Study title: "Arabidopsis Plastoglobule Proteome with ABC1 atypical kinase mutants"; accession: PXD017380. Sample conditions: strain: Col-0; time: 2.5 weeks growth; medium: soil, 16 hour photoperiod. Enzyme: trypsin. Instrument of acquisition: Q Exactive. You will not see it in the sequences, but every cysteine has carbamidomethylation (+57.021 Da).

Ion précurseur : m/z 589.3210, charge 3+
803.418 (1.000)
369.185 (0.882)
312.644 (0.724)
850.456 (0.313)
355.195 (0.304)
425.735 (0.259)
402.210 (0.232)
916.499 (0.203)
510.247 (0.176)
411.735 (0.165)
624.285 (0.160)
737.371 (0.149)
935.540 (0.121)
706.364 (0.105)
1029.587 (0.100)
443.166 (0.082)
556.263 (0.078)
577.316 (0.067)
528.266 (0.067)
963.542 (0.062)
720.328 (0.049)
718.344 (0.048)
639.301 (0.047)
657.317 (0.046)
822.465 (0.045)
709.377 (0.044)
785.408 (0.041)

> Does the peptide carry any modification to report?
No reportable modification.

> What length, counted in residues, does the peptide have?
15 amino acid residues.

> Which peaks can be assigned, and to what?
{"577.316": "y5", "706.364": "y6 +E", "803.418": "y7 +P", "402.210": "y7^2", "916.499": "y8 +I", "1029.587": "y9 +L", "510.247": "b4", "624.285": "b5 +N", "312.644": "b5^2", "737.371": "b6 +L", "369.185": "b6^2", "850.456": "b7 +L", "425.735": "b7^2", "963.542": "b8 +I", "785.408": "y7-H2O", "709.377": "a6", "822.465": "a7", "935.540": "a8", "556.263": "internal-PESEL"}

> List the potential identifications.
RTDHNLLIPESELTK
Conf.: high

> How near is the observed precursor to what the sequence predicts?
Calculation gives m/z 589.3196, hence an error of +2.4 ppm.

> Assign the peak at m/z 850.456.
It is b7 at m/z 850.456: the first 7 residues (RTDHNLL), charge 1+.